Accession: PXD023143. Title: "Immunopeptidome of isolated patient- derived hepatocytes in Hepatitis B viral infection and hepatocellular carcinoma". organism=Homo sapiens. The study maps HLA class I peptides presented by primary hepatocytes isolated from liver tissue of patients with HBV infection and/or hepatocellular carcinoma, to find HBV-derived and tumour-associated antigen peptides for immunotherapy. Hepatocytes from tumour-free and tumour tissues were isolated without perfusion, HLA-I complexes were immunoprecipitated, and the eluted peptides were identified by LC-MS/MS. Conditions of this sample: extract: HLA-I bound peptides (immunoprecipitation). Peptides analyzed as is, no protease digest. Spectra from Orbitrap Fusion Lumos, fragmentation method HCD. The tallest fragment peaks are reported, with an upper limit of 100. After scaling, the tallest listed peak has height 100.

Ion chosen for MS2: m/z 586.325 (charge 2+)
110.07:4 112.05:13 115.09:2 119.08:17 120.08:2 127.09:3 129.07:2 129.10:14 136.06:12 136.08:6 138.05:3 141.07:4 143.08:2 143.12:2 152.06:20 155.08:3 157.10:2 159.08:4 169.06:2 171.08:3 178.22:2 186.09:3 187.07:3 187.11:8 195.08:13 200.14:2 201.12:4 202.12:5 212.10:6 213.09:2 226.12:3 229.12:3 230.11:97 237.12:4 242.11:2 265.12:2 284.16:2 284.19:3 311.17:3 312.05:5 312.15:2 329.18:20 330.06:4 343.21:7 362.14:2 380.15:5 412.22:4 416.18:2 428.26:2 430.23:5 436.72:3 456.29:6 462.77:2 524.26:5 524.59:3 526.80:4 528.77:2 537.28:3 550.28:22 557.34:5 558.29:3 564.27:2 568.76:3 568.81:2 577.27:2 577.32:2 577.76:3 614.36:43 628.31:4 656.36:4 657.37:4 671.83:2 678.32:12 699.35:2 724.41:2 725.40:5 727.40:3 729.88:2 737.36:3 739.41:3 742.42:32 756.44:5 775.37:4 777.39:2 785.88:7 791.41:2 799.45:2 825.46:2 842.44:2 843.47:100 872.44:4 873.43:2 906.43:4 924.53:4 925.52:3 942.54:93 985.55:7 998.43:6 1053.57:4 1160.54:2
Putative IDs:
- TQVTQGTIRPA, probability 0.99
Modifications: none
Calculated monoisotopic mass: 1170.6357 Da
Intensity explained: 62%
Backbone bonds with an ion: 8 of 10
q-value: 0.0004
From protein: Annexin A7 (ANXA7, P20073)
Location: 172-182
Organism: Homo sapiens
Peak assignments: {"141.07": "int. GT-H2O", "159.08": "int. GT", "186.09": "int. QG", "187.11": "y2+", "201.12": "int. VT", "202.12": "a2+", "212.10": "b2-H2O+", "213.09": "b2-NH3+", "230.11": "b2+", "311.17": "b3-H2O+", "312.15": "b3-NH3+", "329.18": "b3+", "343.21": "y3+", "412.22": "b4-H2O+", "428.26": "int. GTIR", "430.23": "b4+", "456.29": "y4+", "462.77": "y9-H2O++", "526.80": "y10-H2O++", "557.34": "y5+", "558.29": "b5+", "577.32": "parent-H2O++", "614.36": "y6+", "724.41": "y7-H2O+", "725.40": "y7-NH3+", "742.42": "y7+", "825.46": "y8-H2O+", "843.47": "y8+", "924.53": "y9-H2O+", "925.52": "y9-NH3+", "942.54": "y9+", "985.55": "b9+", "1053.57": "y10-NH3+"}